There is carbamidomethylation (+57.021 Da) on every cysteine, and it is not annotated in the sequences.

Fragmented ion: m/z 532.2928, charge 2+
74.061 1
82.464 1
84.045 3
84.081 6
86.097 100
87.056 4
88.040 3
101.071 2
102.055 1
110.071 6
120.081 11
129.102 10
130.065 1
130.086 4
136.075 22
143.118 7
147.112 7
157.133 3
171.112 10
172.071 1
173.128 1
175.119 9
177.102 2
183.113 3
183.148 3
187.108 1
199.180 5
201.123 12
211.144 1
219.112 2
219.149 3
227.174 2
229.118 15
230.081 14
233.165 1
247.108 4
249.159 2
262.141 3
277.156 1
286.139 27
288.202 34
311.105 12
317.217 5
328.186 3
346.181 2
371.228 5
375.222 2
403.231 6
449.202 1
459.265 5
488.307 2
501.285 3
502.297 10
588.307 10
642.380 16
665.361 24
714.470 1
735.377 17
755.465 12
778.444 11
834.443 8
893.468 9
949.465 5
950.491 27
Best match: IGDLYVDLR (confidence 99%)
Modifications: none | Elemental formula: C48H78N12O15 | Order not fixed by the main ion series: none
Annotated peaks:
86.10: imm L/I
88.04: imm D
136.08: imm Y
143.12: a2
171.11: b2
175.12: y1
201.12: internal DL-CO
229.12: internal DL
249.16: internal LY-CO
277.16: internal LY
286.14: b3
288.20: y2
328.19: internal VDL
403.23: y3
449.20: internal GDLY
502.30: y4
665.36: y5
778.44: y6
893.47: y7
950.49: y8

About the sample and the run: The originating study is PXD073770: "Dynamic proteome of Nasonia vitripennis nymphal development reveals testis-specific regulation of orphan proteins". Source species: Nasonia vitripennis. Digestion enzyme: trypsin. Source instrument: Q Exactive HF.